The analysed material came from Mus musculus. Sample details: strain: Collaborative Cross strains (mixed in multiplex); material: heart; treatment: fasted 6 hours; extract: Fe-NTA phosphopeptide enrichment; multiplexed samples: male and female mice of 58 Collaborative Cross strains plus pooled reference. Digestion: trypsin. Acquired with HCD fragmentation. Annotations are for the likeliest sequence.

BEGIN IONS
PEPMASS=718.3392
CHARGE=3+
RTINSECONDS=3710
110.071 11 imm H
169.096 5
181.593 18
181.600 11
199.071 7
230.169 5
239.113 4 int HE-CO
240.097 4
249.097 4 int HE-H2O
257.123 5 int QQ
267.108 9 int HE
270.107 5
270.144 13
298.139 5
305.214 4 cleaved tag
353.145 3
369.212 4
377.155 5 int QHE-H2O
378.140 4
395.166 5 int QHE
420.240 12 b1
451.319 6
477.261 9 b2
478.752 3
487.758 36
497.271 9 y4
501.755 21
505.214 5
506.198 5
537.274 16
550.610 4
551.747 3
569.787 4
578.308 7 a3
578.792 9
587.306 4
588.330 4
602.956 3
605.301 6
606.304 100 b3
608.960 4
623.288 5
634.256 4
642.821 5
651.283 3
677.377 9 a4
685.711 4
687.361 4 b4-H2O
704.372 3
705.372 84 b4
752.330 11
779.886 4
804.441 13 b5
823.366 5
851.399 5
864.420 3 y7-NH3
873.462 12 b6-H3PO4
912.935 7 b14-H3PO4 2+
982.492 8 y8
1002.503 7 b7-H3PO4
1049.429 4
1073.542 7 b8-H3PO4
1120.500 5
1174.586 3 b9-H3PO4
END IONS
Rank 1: (tmtpro)-DGEVVS(ph)EATQQQHEVL (confidence 0.99)
Modifications: a TMTpro tag on the N-terminus and phosphorylation on S6
Elemental formula: C81[13C]7H143N22[15N]2O36P
Calculated mass: 2152.0010 Da
Precursor mass error: -2.4 ppm
Share of listed intensity explained: 56%
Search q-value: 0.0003
Measured neutral mass: 2151.996 Da